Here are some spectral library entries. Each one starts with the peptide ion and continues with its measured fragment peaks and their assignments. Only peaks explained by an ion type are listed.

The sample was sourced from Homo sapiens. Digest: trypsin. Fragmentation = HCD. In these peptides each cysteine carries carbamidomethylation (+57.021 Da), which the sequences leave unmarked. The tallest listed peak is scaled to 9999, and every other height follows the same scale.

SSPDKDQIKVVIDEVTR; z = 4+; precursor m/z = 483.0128
(147.077 8348) <a2>
(158.093 2010) <y1-NH3>
(171.150 1282) <int(VV-CO)>
(175.072 5031) <b2>
(175.120 8773) <y1>
(183.114 585) <int(VT-H2O)>
(185.093 1207) <int(SP)>
(199.145 1127) <int(VV)>
(201.124 1255) <int(VT)>
(213.087 1552) <int(PD)>
(217.083 1111) <int(DE-CO)>
(242.151 635) <int(QI)>
(244.093 1032) <int(DQ)>
(245.078 1630) <int(DE)>
(259.141 2498) <y2-NH3>
(276.167 9999) <y2>
(327.238 467) <int(KVV)>
(341.183 1314) <int(PDK)>
(375.236 9598) <y3>
(440.325 597) <int(IKVV)>
(486.269 3072) <y4-H2O>
(504.280 6937) <y4>
(584.268 998) <int(PDKDQ)>
(619.306 6831) <y5>
(732.393 3370) <y6>
(831.463 2582) <y7>
(930.532 1529) <y8>
(1058.629 568) <y9>
Posterior probability: 99%

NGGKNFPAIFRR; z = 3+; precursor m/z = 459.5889
(120.081 569) <imm(F)>
(144.076 456) <a2>
(155.045 261) <b2-NH3>
(169.096 244) <int(PA)>
(172.071 865) <b2>
(175.118 1553) <y1>
(186.123 525) <int(GK)>
(212.066 226) <b3-NH3>
(229.093 313) <b3>
(234.123 970) <int(NF-CO)>
(243.145 226) <int(KN)>
(262.117 193) <int(NF)>
(296.190 209) <y4²⁺>
(340.160 640) <b4-NH3>
(371.720 716) <y6-NH3²⁺>
(380.234 2768) <y6²⁺>
(383.558 304) <y9³⁺>
(383.894 337) <y9³⁺ M+1>
(402.567 701) <y10³⁺>
(421.574 4450) <y11³⁺>
(453.769 2981) <y7²⁺>
(453.913 5029) <p-NH3³⁺>
(478.286 654) <y3>
(502.277 1055) <y8-NH3²⁺>
(510.789 9999) <y8²⁺>
(574.346 459) <y4-NH3>
(574.836 1299) <y9²⁺>
(585.353 355) <int(PAIFR)>
(591.373 372) <y4>
(594.830 226) <y10-NH3²⁺>
(603.348 2839) <y10²⁺>
(618.298 280) <b6>
(623.346 353) <y11-NH3²⁺>
(631.857 3974) <y11²⁺>
(645.383 411) <y5-NH3>
(662.408 304) <y5>
(742.435 969) <y6-NH3>
(759.460 931) <y6>
(786.389 200) <b8>
Posterior probability: 99%

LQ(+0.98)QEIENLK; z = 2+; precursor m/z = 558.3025
(129.102 1808) <y1-H2O>
(130.086 1053) <y1-NH3>
(147.113 2041) <y1>
(215.139 9999) <a2>
(225.123 2052) <b2-H2O>
(243.134 5258) <b2>
(244.094 510) <int(EN)>
(258.108 1961) <int(Q(+0.98)Q)>
(260.197 2983) <y2>
(353.182 1015) <b3-H2O>
(354.166 1059) <b3-NH3>
(357.177 991) <int(IEN)>
(371.193 1919) <b3>
(374.239 2607) <y3>
(428.232 5463) <y7-H2O²⁺>
(482.224 1592) <b4-H2O>
(485.272 1598) <y4-H2O>
(492.754 511) <y8-H2O²⁺>
(500.236 934) <b4>
(503.282 4384) <y4>
(616.368 4802) <y5>
(727.396 1780) <y6-H2O>
(745.407 4970) <y6>
(855.456 1335) <y7-H2O>
(856.441 7216) <y7-NH3>
(873.466 5707) <y7>
(984.497 1273) <y8-H2O>
(985.484 1611) <y8-NH3>
(1002.506 2707) <y8>
Posterior probability: 95%

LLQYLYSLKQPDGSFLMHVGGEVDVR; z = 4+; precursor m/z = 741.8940
(110.073 1426) <imm(H)>
(120.083 534) <imm(F)>
(136.077 1369) <imm(Y)>
(175.121 1053) <y1>
(199.183 5312) <a2>
(227.178 2127) <b2>
(242.153 1057) <int(LQ)>
(242.189 469) <int(LK)>
(249.163 975) <int(YL-CO)>
(257.163 530) <y2-NH3>
(264.138 806) <int(QY-CO)>
(274.190 9999) <y2>
(277.158 785) <int(YL)>
(292.133 871) <int(QY)>
(346.180 535) <int(LYS-H2O)>
(355.238 1764) <b3>
(364.191 374) <int(LYS)>
(370.250 328) <int(LKQ)>
(405.219 1412) <int(LQY)>
(457.282 504) <int(SLKQ)>
(484.259 530) <y9²⁺>
(488.290 377) <y4>
(518.305 714) <b4>
(617.305 184) <int(PDGSFL)>
(674.354 668) <y6>
(731.376 5029) <y7>
(751.884 213) <y14²⁺>
(809.396 441) <y15²⁺>
(830.446 2474) <y8>
(857.926 2112) <y16²⁺>
(870.790 434) <y23³⁺>
(913.447 1141) <y17-NH3²⁺>
(967.505 2184) <y9>
(986.005 213) <y18²⁺>
(1098.551 861) <y10>
(1211.635 421) <y11>
Posterior probability: 99%

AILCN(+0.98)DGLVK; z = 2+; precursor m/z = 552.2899
(129.102 497) <y1-H2O>
(130.086 474) <y1-NH3>
(147.112 709) <y1>
(157.133 9999) <a2>
(185.128 3867) <b2>
(185.164 166) <int(LV-CO)>
(213.158 138) <int(LV)>
(246.180 702) <y2>
(270.180 120) <int(GLV)>
(286.138 264) <int(DGL)>
(298.212 298) <b3>
(359.264 152) <y3>
(385.206 166) <int(DGLV)>
(391.090 164) <int(CN(+0.98)D)>
(416.285 2087) <y4>
(448.110 127) <int(CN(+0.98)DG)>
(460.228 287) <y8²⁺>
(504.174 141) <int(LCN(+0.98)D)>
(531.313 437) <y5>
(788.365 218) <y7-H2O>
(789.347 221) <y7-NH3>
(806.368 4172) <y7>
(919.452 4494) <y8>
Posterior probability: 99%